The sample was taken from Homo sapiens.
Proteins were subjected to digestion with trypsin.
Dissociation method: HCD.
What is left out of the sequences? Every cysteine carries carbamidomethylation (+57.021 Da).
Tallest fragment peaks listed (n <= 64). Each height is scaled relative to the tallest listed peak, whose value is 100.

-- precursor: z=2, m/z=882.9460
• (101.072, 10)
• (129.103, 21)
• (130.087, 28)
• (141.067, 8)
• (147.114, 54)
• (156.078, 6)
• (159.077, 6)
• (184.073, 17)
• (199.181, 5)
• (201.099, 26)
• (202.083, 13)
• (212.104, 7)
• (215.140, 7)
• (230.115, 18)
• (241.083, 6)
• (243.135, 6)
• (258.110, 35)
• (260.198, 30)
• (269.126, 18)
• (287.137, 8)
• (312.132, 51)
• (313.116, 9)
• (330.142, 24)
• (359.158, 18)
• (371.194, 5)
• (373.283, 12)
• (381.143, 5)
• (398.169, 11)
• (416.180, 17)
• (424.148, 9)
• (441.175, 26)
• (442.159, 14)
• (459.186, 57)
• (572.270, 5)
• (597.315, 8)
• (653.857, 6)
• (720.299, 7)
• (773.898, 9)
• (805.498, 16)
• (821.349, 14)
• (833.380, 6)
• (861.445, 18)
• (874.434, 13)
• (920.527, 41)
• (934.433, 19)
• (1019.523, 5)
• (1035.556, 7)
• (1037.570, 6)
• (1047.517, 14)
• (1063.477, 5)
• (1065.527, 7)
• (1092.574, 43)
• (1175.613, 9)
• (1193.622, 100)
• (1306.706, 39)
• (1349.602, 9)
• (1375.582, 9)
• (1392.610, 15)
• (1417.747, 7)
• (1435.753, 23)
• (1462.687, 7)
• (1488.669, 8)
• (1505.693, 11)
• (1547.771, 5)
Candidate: [Carbamyl]-GTQEITGDDRFELIK [99%]
Molecular formula: C75H121N21O28
Mass error: +4.8 ppm
Share of listed intensity explained: 78%
Bonds covered: 11 of 14
Protein match: Titin (TTN, Q8WZ42)
Precursor neutral mass: 1763.877 Da
Order not shown by the fragments: G1-T2, R10-E12
Matched peaks:
m/z 1193.622: y10
m/z 459.186: b4
m/z 147.114: y1
m/z 312.132: b3-H2O
m/z 1092.574: y9
m/z 920.527: y7
m/z 1306.706: y11
m/z 258.110: QE internal
m/z 260.198: y2
m/z 130.087: y1-NH3
m/z 441.175: b4-H2O
m/z 330.142: b3
m/z 1435.753: y12
m/z 129.103: y1-H2O
m/z 230.115: TQ internal
m/z 359.158: TQE internal
m/z 184.073: b2-H2O
m/z 805.498: y6
m/z 1392.610: b12
m/z 442.159: b4-NH3
m/z 874.434: precursor-NH3²⁺
m/z 202.083: b2
m/z 373.283: y3
m/z 1505.693: b13
m/z 101.072: imm Q
m/z 313.116: b3-NH3
m/z 773.898: y13-NH3²⁺
m/z 1175.613: y10-H2O
m/z 1375.582: b12-NH3
m/z 1488.669: b13-NH3
m/z 141.067: TG-H2O internal
m/z 597.315: y10²⁺
m/z 1035.556: y8
m/z 212.104: TQ-H2O internal
m/z 215.140: IT internal
m/z 1417.747: y12-H2O
m/z 243.135: EI internal
m/z 653.857: y11²⁺
m/z 159.077: TG internal
m/z 572.270: b5
m/z 371.194: QEI internal